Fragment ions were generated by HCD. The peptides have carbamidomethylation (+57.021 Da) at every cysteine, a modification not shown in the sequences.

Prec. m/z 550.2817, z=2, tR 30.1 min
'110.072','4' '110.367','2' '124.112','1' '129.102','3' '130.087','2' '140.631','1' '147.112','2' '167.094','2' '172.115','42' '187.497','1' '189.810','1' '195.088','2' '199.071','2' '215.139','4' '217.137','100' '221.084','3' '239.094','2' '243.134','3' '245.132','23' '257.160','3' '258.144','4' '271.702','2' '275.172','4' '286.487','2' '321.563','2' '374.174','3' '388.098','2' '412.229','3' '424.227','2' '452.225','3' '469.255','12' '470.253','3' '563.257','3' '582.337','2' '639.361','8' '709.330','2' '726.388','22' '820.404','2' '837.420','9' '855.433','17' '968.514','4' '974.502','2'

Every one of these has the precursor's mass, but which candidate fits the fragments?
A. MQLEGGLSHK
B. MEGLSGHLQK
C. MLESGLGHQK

The answer is C, MLESGLGHQK.

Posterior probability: 99%
What each peak is: 110.072 (Imm-H) | 129.102 (y1-H2O) | 130.087 (y1-NH3) | 147.112 (y1) | 167.094 (internal GH-CO) | 195.088 (internal GH) | 215.139 (internal LE-CO) | 217.137 (a2) | 243.134 (internal LE) | 245.132 (b2) | 257.160 (y2-H2O) | 258.144 (y2-NH3) | 275.172 (y2) | 374.174 (b3) | 412.229 (y3) | 452.225 (y4-NH3) | 469.255 (y4) | 582.337 (y5) | 639.361 (y6) | 726.388 (y7) | 837.420 (y8-H2O) | 855.433 (y8) | 968.514 (y9)